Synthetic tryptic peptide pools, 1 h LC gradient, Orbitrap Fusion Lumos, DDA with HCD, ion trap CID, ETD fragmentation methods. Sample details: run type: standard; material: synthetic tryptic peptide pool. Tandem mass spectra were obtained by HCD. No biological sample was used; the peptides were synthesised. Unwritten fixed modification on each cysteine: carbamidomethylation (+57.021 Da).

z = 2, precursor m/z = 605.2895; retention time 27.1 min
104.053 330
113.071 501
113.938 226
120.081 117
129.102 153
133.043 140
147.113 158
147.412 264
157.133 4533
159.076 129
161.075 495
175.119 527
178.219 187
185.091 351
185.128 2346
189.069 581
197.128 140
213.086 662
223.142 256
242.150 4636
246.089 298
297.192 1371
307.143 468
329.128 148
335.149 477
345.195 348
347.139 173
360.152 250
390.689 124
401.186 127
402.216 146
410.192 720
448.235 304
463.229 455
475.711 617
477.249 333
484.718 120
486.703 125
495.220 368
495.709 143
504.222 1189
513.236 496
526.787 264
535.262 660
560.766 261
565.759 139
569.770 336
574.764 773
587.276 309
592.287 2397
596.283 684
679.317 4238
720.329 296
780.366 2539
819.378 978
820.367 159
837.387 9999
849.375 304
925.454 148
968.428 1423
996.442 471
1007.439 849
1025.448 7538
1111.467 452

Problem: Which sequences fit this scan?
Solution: ALGMGTSGSLCR
Reliability: confident, 99%

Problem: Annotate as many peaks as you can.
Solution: {"y1": 175.12, "y2": 335.15, "y3": 448.24, "y4": 535.26, "y5": 592.29, "y6": 679.32, "y7": 780.37, "y7^2": 390.69, "y8": 837.39, "y9": 968.43, "y9^2": 484.72, "y10": 1025.45, "y11^2": 569.77, "b2": 185.13, "b3": 242.15, "y8-18": 819.38, "y8-17": 820.37, "y8-18^2": 410.19, "y9-18^2": 475.71, "y10-18": 1007.44, "y10-18^2": 504.22, "y11-18^2": 560.77, "a2": 157.13, "prec-18^2": 596.28, "internal GT": 159.08, "internal GM-28": 161.08, "internal GM": 189.07, "internal GMG": 246.09, "internal GMGT": 347.14, "M immonium": 104.05, "C(cam) immonium": 133.04}

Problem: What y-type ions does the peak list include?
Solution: y1, y2, y3, y4, y5, y6, y7, y8, y9, y10 and y11.

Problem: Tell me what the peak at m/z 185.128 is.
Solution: That peak, m/z 185.128, is b2: the first 2 residues (AL), charge 1+.

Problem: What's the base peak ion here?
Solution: That's y8 at m/z 837.387, in other words the last 8 residues (GTSGSLCR), charge 1+.